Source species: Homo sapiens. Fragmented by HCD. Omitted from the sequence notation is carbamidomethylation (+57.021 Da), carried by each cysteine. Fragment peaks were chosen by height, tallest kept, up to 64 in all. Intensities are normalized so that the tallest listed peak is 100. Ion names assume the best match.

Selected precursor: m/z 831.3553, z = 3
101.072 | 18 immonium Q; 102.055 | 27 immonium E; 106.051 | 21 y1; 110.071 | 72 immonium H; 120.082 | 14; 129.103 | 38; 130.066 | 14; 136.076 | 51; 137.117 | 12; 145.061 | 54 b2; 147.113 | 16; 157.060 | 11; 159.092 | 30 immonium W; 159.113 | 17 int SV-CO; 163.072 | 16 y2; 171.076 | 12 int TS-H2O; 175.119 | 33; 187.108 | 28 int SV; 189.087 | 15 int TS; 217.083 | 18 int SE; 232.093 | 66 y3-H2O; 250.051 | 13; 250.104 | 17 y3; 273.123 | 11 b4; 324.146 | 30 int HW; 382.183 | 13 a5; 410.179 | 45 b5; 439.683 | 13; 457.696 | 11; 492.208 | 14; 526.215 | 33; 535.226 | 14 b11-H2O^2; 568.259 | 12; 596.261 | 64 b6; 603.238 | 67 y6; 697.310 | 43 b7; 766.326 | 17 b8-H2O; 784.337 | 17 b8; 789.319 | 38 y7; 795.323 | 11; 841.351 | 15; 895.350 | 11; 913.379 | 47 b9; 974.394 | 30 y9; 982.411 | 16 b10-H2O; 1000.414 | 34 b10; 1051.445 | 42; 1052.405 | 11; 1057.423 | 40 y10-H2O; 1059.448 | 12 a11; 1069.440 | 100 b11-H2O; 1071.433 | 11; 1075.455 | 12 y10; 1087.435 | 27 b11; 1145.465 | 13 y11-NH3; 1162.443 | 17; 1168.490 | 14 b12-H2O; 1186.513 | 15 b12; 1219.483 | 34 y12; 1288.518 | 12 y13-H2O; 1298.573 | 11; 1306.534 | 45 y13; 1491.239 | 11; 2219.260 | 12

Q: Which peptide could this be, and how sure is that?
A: GSAGHWTSESSVSGSTGQWHSESGS
ID confidence: firm

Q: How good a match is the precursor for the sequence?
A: The calculated m/z is 831.3497, so the error is +6.7 ppm.